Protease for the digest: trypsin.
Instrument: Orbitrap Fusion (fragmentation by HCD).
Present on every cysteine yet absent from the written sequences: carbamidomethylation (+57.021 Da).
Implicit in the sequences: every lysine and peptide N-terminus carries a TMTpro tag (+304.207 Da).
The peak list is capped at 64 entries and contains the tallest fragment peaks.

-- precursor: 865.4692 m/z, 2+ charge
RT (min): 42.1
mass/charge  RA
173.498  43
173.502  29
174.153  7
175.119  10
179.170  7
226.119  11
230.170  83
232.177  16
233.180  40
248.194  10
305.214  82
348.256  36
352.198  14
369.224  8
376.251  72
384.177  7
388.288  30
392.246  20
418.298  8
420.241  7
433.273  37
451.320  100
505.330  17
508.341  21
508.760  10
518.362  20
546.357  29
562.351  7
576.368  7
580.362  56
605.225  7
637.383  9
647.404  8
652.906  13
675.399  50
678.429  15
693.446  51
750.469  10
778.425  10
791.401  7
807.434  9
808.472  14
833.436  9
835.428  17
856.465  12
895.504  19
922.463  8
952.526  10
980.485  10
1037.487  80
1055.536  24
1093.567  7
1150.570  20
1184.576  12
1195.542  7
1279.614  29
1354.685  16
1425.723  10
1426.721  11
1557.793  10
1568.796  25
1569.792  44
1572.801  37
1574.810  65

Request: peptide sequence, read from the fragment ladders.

Precursor (2+) at m/z 865.4692: neutral mass 1728.924 Da.

y ladder (C-terminus first), start = water + proton (19.018):
y1 451.320: +432.302 = K(+304.21)
y2 580.362: +129.042 = E
y3 693.446: +113.084 = L/I
y4 808.472: +115.026 = D
y5 895.504: +87.032 = S
y6 1055.536: +160.032 = C(+57.02)
y7 1184.576: +129.040 = E
y9 1354.685: +170.109 = a mass that would fit A + V, or G + L/I
Taking the last y ion from MH+ leaves 375.25 = A with the terminal +304.21

Series: b; read from: N-terminus; start: a proton (1.007):
b1 376.251: +375.244 = A with the terminal +304.21
b2 433.273: +57.022 = G
b3 546.357: +113.084 = L/I
b4 675.399: +129.042 = E
b5 835.428: +160.029 = C(+57.02)
b6 922.463: +87.035 = S
b7 1037.487: +115.024 = D
b8 1150.570: +113.083 = L/I
b9 1279.614: +129.044 = E
Final b -> MH+ less water: 432.31 = K(+304.21)

The matched sequence, AGLECSDIEK, has a theoretical mass of 1728.921 Da. Telling L from I takes more than these masses.

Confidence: 99%
Fragment matches: y1 (451.320) | whole tag (305.214) | b7 (1037.487) | b1 (376.251) | y2 (580.362) | y3 (693.446) | b4 (675.399) | b2 (433.273) | a1 (348.256) | b9 (1279.614) | b3 (546.357) | y6 (1055.536) | b8 (1150.570) | a3 (518.362) | y5 (895.504) | b5 (835.428) | y9 (1354.685) | y4 (808.472) | y7 (1184.576) | precursor-H2O++ (856.465) | a5 (807.434) | a4 (647.404) | b6 (922.463) | y2-H2O (562.351)